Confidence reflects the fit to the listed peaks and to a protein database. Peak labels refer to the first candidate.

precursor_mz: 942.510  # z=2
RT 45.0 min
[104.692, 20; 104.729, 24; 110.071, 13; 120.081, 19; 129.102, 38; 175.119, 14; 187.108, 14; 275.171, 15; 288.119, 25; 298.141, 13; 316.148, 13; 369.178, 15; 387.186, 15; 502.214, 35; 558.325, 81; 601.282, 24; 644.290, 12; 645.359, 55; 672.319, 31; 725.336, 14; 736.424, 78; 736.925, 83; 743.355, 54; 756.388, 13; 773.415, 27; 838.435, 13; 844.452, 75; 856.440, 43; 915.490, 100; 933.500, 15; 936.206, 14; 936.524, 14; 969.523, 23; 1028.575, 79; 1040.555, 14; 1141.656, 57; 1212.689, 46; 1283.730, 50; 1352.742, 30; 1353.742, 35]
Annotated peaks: 275.17: y2; 558.33: y5; 645.36: y6; 773.42: y7; 844.45: y8; 915.49: y9; 1028.58: y10; 1141.66: y11; 1212.69: y12; 1283.73: y13; 316.15: b3; 387.19: b4; 502.21: b5; 601.28: b6; 672.32: b7; 743.36: b8; 856.44: b9; 969.52: b10; 1040.56: b11; 129.10: y1-H2O; 756.39: y7-NH3; 298.14: b3-H2O; 369.18: b4-H2O; 838.44: b9-H2O; 187.11: a2; 933.50: precursor-H2O++; 288.12: TAD internal
Suggested sequence: DVTADVAALLAAQSPSVQK
Estimated confidence: 99%
Alternatives: -
Mods: none
Matched intensity: 73%
Backbone bonds with an ion: 13 of 18
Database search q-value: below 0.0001
Protein match: General substrate transporter (Amuc_0419, B2UNE5)
Precursor neutral mass: 1883.005 Da

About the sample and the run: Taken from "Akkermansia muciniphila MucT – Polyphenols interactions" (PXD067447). The biological material was derived from Akkermansia muciniphila ATCC BAA-835. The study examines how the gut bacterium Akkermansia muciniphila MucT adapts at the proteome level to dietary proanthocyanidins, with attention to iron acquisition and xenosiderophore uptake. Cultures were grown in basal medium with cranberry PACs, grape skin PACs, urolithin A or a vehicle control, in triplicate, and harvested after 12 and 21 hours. The sample: strain: MucT (ATCC BAA-835); material: cells; medium: basal medium; treatment: vehicle control; time: 12 h. Enzyme used for proteolysis: trypsin. Mass spectrometer Orbitrap Exploris 480, fragmentation HCD.